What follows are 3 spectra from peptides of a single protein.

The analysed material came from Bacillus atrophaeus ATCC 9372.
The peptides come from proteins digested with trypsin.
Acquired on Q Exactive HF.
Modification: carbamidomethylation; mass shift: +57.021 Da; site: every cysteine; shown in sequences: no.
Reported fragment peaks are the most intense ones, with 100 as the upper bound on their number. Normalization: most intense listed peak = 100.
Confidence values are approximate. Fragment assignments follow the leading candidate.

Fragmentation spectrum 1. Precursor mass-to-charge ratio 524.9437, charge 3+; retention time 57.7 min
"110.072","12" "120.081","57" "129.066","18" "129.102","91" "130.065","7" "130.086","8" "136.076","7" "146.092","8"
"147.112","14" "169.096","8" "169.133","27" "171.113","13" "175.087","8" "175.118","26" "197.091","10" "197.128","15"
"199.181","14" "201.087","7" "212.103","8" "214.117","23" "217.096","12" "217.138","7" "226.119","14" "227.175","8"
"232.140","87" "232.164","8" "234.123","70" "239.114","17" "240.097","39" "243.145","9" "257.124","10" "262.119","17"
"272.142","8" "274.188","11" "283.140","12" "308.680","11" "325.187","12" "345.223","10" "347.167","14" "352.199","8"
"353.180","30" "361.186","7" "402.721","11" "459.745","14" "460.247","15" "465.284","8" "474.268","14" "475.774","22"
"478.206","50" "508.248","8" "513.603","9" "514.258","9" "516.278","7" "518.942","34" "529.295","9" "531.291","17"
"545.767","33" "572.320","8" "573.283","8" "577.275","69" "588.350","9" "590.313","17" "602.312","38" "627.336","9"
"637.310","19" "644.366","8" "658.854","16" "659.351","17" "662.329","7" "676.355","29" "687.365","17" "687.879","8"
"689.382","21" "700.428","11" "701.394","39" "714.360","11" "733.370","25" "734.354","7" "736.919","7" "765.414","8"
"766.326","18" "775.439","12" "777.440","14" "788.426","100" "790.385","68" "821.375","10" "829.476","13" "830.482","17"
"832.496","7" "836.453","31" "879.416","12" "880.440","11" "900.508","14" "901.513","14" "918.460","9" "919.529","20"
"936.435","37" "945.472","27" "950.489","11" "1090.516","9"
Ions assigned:
ion	m/z
y(1)+	175.118
y(2)+	232.140
b(2)-H2O+	239.114
b(2)-NH3+	240.097
int(KGG)	243.145
b(2)+	257.124
y(3)+	347.167
b(3)-H2O+	352.199
b(3)-NH3+	353.180
y(9)++	459.745
y(9)++ 13C	460.247
b(4)-H2O+	465.284
y(4)+	478.206
y(10)-H2O++	508.248
parent-H2O+++	518.942
y(11)++	545.767
y(5)+	577.275
y(12)++	602.312
y(13)++	658.854
y(13)++ 13C	659.351
b(13)-H2O++	662.329
y(6)+	676.355
y(14)-NH3++	714.360
y(7)+	733.370
b(7)-H2O+	765.414
y(8)+	790.385
b(9)-NH3+	880.440
y(11)+	1090.516
Best candidate: QQLLGDKGGVVMDGR (prob. 99%)
Apparently also in the isolation window: VNFVQDTVK, 2+, precursor 525.29. Ions: y(1)+ 147.112, b(2)+ 214.117, b(3)+ 361.186, y(5)+ 590.313, y(6)+ 689.382, y(7)+ 836.453, y(8)+ 950.489

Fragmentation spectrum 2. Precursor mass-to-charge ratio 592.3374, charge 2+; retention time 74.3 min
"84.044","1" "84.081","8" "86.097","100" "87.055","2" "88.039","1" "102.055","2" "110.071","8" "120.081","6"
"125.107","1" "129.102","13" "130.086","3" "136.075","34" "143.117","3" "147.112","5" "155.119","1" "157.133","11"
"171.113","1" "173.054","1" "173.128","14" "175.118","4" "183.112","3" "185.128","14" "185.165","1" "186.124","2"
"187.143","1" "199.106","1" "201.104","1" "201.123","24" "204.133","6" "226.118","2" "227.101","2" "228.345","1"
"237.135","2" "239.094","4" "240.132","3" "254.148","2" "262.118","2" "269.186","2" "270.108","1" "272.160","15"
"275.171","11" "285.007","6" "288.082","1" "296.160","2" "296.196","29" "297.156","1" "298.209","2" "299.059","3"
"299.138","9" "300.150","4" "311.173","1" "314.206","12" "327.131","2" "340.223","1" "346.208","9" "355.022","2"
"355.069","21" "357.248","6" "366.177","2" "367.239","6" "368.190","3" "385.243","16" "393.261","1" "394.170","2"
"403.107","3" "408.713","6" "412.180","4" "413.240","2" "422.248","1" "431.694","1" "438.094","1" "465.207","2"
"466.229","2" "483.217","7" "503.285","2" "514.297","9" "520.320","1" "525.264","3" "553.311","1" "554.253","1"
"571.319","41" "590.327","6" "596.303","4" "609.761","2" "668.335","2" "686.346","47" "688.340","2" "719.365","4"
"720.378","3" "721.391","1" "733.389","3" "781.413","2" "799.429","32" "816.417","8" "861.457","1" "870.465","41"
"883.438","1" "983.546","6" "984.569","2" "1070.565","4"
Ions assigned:
ion	m/z
immonium K-NH3	84.081
immonium L/I	86.097
immonium D	88.039
y(1)-H2O+	129.102
y(1)-NH3+	130.086
y(1)+	147.112
int(IA-CO)	157.133
int(DG)	173.054
a(2)+	173.128
b(2)-H2O+	183.112
int(IA)	185.128
y(2)-H2O+	186.124
b(2)+	201.123
y(2)+	204.133
int(GPA)	226.118
int(PAA)	240.132
int(SIA-H2O)	254.148
int(DGP)	270.108
int(SIA)	272.160
y(3)+	275.171
b(3)-H2O+	296.196
int(GPAA)	297.156
int(IAI)	298.209
int(PAAA)	311.173
b(3)+	314.206
y(4)+	346.208
a(4)+	357.248
int(PAAAG)	368.190
b(4)+	385.243
int(IAID)	413.240
y(6)+	514.297
y(7)+	571.319
y(8)-H2O+	668.335
y(8)+	686.346
y(9)-H2O+	781.413
y(9)+	799.429
y(10)+	870.465
y(11)+	983.546
Best candidate: LSIAIDGPAAAGK (prob. 99%)

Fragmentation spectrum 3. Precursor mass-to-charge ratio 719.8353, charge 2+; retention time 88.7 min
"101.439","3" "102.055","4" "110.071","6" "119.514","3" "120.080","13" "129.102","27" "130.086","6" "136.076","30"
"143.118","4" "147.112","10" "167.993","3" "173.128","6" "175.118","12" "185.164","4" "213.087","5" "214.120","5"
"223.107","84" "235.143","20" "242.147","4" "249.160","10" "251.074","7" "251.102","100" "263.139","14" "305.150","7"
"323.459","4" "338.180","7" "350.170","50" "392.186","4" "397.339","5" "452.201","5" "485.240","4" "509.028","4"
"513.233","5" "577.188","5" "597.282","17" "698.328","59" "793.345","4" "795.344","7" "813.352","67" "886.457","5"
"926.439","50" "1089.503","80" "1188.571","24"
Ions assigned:
ion	m/z
immonium Y	136.076
y(1)+	175.118
a(2)+	223.107
int(YV-CO)	235.143
b(2)+	251.102
int(YV)	263.139
y(2)+	338.180
b(3)+	350.170
a(4)+	485.240
b(4)+	513.233
y(5)+	597.282
y(6)+	698.328
y(7)-H2O+	795.344
y(7)+	813.352
y(8)+	926.439
y(9)+	1089.503
y(10)+	1188.571
Best candidate: SYVYIDTGAMYR (prob. 99%)

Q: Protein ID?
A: Cytidylate kinase (cmk, A0ABM5LY80).

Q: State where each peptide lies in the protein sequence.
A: LSIAIDGPAAAGK (5-17), SYVYIDTGAMYR (29-40), QQLLGDKGGVVMDGR (116-130).

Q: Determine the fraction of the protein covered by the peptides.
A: Coverage = 40/228 residues = 18%.